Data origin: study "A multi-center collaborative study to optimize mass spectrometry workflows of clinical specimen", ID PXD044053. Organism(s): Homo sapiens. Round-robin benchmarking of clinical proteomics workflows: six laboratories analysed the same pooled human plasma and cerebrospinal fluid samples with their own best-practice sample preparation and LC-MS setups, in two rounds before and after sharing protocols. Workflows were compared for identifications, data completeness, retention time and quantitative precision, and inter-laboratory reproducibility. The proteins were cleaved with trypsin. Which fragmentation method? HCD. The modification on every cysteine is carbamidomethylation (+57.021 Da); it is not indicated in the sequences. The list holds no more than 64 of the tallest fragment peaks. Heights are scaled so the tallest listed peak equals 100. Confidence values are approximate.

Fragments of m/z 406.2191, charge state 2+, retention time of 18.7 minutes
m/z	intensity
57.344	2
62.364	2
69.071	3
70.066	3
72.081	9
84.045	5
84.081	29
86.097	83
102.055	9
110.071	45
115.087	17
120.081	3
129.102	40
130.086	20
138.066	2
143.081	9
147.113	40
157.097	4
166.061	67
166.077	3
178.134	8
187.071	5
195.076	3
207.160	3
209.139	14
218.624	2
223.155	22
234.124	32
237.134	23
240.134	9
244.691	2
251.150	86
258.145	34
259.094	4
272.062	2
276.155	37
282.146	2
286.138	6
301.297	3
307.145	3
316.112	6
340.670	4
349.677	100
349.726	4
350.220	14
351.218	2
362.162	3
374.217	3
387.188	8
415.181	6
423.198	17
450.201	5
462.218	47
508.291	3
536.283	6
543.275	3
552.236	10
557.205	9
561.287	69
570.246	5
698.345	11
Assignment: IHVGEEK
How sure: secure, 99%
Mods: none
Calculated mass: 810.4236 Da
Precursor mass error: +0.1 ppm
Intensity explained: 79%
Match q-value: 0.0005
Protein's organism: Homo sapiens
Residues the ladder does not order: G4-E5
Ions assigned: y1 (147.113); y2 (276.155); y4 (462.218); y5 (561.287); y6 (698.345); y6(2+) (349.677); b2 (251.150); b3 (350.220); b5 (536.283); y1-H2O (129.102); y1-NH3 (130.086); y2-H2O (258.145); y3-H2O (387.188); y5-H2O (543.275); y6-H2O(2+) (340.670); a2 (223.155); a5 (508.291); internal-VG (157.097); internal-GE (187.071); internal-HV-CO (209.139); internal-HV (237.134); internal-EE (259.094); internal-VGE (286.138); internal-GEE (316.112); internal-VGEE (415.181); internal-HVGE (423.198); imm V (72.081); imm E-H2O (84.045); imm K-NH3 (84.081); imm L/I (86.097); imm E (102.055); imm H (110.071)